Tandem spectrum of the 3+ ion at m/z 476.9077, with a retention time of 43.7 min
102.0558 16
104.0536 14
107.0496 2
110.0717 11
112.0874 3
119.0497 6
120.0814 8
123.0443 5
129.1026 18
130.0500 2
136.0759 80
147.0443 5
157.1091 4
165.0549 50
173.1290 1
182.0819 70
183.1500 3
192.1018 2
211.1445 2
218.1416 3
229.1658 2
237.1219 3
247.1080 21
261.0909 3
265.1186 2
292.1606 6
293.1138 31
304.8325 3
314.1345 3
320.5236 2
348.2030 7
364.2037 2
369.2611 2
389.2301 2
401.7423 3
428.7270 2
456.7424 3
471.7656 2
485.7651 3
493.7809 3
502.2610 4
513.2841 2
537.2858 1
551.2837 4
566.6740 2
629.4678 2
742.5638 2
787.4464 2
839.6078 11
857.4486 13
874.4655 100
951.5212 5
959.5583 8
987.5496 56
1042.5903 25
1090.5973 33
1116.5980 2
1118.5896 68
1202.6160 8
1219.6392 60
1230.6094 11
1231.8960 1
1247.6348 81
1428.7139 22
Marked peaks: 182.0819 y1 +Y, 874.4655 b7, 987.5496 b8 +L, 1118.5896 b9 +M, 1247.6348 b10 +E, 293.1138 y2-H2O, 428.7270 b7-H2O++, 485.7651 b8-NH3++, 551.2837 b9-NH3++, 1230.6094 b10-NH3, 959.5583 a8, 1090.5973 a9, 1219.6392 a10, 1428.7139 p, 261.0909 internal ME, 102.0558 imm. E, 104.0536 imm. M, 112.0874 imm. R-NH3, 120.0814 imm. F, 136.0759 imm. Y
Top hit: RFKGRNDLMEY
Probability correct: 90%
Mods: none
Elemental formula: C62H97N19O18S
Calculated monoisotopic mass: 1427.6980 Da
Error: +2.3 ppm
Intensity explained: 72%
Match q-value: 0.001
Protein: Argininosuccinate synthase (ASS1, P00966)
Location: 153-163
Species: Homo sapiens
Observed mass: 1427.701 Da
Order not shown by the fragments: R1-D7

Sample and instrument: Sample organism: Homo sapiens. These peptides were analyzed without prior protease digestion. Note that the instrument was orbitrap.